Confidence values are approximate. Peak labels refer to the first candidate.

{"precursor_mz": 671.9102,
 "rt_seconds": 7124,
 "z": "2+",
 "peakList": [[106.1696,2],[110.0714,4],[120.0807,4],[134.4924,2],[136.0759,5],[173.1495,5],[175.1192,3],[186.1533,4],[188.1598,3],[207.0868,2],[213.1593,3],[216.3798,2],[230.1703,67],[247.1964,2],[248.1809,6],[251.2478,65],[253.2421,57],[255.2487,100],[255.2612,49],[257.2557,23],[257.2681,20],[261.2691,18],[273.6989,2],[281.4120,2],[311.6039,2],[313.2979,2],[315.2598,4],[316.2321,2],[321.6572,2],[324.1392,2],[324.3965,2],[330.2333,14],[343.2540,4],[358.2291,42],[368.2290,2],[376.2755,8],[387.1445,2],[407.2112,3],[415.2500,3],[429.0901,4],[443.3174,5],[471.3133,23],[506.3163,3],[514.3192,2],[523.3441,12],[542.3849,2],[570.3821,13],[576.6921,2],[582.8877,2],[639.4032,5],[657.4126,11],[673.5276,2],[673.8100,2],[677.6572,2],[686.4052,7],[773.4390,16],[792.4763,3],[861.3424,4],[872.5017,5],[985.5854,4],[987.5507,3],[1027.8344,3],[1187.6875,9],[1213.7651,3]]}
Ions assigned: 376.2755 y1 | 523.3441 y2 | 686.4052 y3 | 773.4390 y4 | 872.5017 y5 | 985.5854 y6 | 358.2291 b1 | 471.3133 b2 | 570.3821 b3 | 657.4126 b4 | 506.3163 y2-NH3 | 639.4032 b4-H2O | 330.2333 a1 | 443.3174 a2 | 542.3849 a3 | 120.0807 Imm-F | 136.0759 Imm-Y | 230.1703 whole tag
Ranked matches:
1) (tmt)-QLVSYFK(tmt), 0.99
Mass error: -0.3 ppm | Intensity explained: 36% | Observed mass: 1341.806 Da | Stretches of unproven order: none

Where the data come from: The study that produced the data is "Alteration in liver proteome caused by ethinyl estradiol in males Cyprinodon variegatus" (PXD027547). Taxonomy: Cyprinodon variegatus. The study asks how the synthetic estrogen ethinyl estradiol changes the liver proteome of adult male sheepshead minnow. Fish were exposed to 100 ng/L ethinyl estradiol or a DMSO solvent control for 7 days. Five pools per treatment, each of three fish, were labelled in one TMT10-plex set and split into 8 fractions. The sample: run type: fraction series; material: liver; sex: male; TMT mix: 5 ethinyl estradiol 100 ng/L pools and 5 solvent control (DMSO) pools; time: 7 days exposure. Enzymatic digestion was performed using trypsin. For these measurements the instrument was LTQ Orbitrap Elite.